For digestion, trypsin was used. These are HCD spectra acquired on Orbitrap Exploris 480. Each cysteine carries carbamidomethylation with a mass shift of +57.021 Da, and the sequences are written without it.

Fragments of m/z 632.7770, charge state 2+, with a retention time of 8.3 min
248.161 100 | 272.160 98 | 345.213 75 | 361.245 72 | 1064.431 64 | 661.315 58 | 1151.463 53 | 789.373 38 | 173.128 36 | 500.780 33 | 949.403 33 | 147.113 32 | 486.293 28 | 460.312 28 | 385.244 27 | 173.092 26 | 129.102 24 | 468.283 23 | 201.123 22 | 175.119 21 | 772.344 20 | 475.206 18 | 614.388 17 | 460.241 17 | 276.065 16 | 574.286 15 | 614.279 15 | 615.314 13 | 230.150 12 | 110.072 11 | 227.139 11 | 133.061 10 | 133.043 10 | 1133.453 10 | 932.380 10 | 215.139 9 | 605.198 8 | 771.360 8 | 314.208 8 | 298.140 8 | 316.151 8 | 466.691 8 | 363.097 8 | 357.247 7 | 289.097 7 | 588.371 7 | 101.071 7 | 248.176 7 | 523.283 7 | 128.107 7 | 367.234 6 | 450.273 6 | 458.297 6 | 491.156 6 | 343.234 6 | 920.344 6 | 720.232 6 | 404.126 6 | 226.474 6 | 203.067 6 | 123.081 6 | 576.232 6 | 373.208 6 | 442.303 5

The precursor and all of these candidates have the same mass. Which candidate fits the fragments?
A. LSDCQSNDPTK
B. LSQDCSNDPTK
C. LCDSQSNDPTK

Which one? A, LSDCQSNDPTK. Series b and y, matched ions: 15 for A, 11 for B and 10 for C.

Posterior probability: 99%
Fragment annotation: 101.071 imm. Q | 129.102 y(1)-H2O | 133.043 imm. C(cam) | 147.113 y(1) | 173.128 a(2) | 201.123 b(2) | 203.067 SD internal | 230.150 y(2)-H2O | 248.161 y(2) | 276.065 DC internal | 289.097 CQ internal | 298.140 b(3)-H2O | 316.151 b(3) | 345.213 y(3) | 363.097 SDC internal | 404.126 DCQ internal | 460.241 y(4) | 466.691 y(8)-NH3(2+) | 475.206 y(8)(2+) | 491.156 SDCQ internal | 574.286 y(5) | 576.232 y(10)(2+) | 661.315 y(6) | 771.360 y(7)-H2O | 772.344 y(7)-NH3 | 789.373 y(7) | 920.344 b(8) | 932.380 y(8)-NH3 | 949.403 y(8) | 1064.431 y(9) | 1133.453 y(10)-H2O | 1151.463 y(10)